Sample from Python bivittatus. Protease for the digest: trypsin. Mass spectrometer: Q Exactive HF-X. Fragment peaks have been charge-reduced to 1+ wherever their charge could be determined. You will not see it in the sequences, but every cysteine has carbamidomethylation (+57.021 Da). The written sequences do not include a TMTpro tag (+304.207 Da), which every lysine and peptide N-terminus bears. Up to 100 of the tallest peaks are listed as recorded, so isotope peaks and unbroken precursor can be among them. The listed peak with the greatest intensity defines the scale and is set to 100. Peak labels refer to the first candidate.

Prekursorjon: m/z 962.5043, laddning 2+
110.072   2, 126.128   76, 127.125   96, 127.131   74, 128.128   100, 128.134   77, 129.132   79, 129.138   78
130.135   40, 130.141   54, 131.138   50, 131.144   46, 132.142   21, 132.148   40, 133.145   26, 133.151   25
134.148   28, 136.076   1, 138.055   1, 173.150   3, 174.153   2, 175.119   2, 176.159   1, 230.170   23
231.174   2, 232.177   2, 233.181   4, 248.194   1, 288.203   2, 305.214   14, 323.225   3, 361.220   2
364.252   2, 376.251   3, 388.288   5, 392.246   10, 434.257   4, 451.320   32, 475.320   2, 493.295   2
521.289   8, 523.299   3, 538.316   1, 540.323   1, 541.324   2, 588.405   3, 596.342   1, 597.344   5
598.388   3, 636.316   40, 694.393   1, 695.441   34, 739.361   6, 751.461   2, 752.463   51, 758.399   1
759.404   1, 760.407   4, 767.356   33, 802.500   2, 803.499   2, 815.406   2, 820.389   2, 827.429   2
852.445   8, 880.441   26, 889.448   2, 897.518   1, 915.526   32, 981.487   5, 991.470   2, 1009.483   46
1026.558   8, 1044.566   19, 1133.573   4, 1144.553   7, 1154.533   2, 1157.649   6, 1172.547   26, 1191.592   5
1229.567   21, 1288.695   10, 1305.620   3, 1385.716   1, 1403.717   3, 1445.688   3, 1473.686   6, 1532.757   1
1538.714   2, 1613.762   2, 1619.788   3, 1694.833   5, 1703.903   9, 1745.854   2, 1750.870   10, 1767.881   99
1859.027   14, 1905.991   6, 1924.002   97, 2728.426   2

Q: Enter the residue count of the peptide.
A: Length: 11 residues.

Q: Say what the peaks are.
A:
126.128  reporter
127.125  reporter
127.131  reporter
128.128  reporter
128.134  reporter
129.132  reporter
129.138  reporter
130.135  reporter
130.141  reporter
131.138  reporter
131.144  reporter
132.142  reporter
132.148  reporter
133.145  reporter
133.151  reporter
134.148  reporter
136.076  imm Y
305.214  cleaved tag
364.252  a1
392.246  b1
451.320  y1
493.295  a2
521.289  b2
598.388  y2
636.316  b3
695.441  y3
739.361  a4
752.463  y4
767.356  b4
852.445  a5
880.441  b5
915.526  y5
981.487  a6
991.470  b6-H2O
1009.483  b6
1026.558  y6-H2O
1044.566  y6
1144.553  a7
1154.533  b7-H2O
1157.649  y7
1172.547  b7
1229.567  b8
1288.695  y8
1385.716  y9-H2O
1403.717  y9
1445.688  a10
1473.686  b10
1532.757  y10
1924.002  prec

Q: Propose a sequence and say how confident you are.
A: SEDMIEYGPFK, near certain

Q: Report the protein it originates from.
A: Dolichyl-diphosphooligosaccharide--protein glycosyltransferase subunit 1 (RPN1, A0A9F2Q318), residues 185 to 195.